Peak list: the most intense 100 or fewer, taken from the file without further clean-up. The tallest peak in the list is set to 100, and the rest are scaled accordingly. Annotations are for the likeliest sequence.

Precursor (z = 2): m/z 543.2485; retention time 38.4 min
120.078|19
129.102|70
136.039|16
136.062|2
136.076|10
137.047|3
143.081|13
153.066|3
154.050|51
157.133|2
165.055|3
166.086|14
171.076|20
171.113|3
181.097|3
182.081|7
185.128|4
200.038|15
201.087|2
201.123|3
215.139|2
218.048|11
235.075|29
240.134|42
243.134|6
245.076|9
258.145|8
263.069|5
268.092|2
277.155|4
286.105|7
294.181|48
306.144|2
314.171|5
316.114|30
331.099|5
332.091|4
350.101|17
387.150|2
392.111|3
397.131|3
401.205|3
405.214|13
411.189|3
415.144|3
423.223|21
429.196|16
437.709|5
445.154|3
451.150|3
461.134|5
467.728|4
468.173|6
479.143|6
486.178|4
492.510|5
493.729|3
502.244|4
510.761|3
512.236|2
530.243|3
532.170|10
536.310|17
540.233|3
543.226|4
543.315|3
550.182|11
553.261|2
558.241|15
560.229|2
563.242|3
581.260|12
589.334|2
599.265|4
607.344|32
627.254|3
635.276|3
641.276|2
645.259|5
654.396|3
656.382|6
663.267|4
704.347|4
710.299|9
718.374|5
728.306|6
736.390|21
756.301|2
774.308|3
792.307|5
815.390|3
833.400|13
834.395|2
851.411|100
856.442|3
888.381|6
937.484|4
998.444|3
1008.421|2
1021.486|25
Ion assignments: y1 +F at 166.086 | y2 +K at 294.181 | y3 +E at 423.223 | y4 +L at 536.310 | y5 +A at 607.344 | y6 +E at 736.390 | y7 +D at 851.411 | y8 +M(ox) at 998.444 | b2 +SM(ox) at 235.075 | b3 +D at 350.101 | b4 +E at 479.143 | b5 +A at 550.182 | b6 +L at 663.267 | b7 +E at 792.307 | y2-NH3 at 277.155 | y3-H2O at 405.214 | y5-H2O at 589.334 | y6-H2O at 718.374 | y7-H2O at 833.400 | b2-CH4SO at 171.076 | b3-CH4SO at 286.105 | b3-H2O at 332.091 | b4-CH4SO at 415.144 | b4-H2O at 461.134 | b5-H2O at 532.170 | b6-CH4SO at 599.265 | b6-H2O at 645.259 | b7-CH4SO at 728.306 | a4 at 451.150 | internal-AL-CO at 157.133 | internal-AL at 185.128 | internal-EA at 201.087 | internal-LE-CO at 215.139 | internal-EK-H2O at 240.134 | internal-LE at 243.134 | internal-DE at 245.076 | internal-EK at 258.145 | internal-M(ox)D at 263.069 | internal-EAL at 314.171 | internal-DEA at 316.114 | internal-M(ox)DE at 392.111 | internal-DEAL at 429.196
Top hit: SM(ox)DEALEKF
Conf.: 99%
Formula: C46H72N10O18S
Theoretical neutral mass: 1084.4747 Da
Precursor error: +7.2 ppm
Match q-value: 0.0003
Stretches of unproven order: none

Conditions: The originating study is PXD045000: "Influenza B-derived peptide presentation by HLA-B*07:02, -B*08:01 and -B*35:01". This one is from Homo sapiens. Sample details: strain: C1R.B*35:01; material: B-lymphoblastoid cells; genotype: transfected with HLA-B*35:01; treatment: uninfected; extract: HLA class I peptides immunopurified with W6/32 antibody; fraction: pool 1. Protease: none. Instrument: Q Exactive.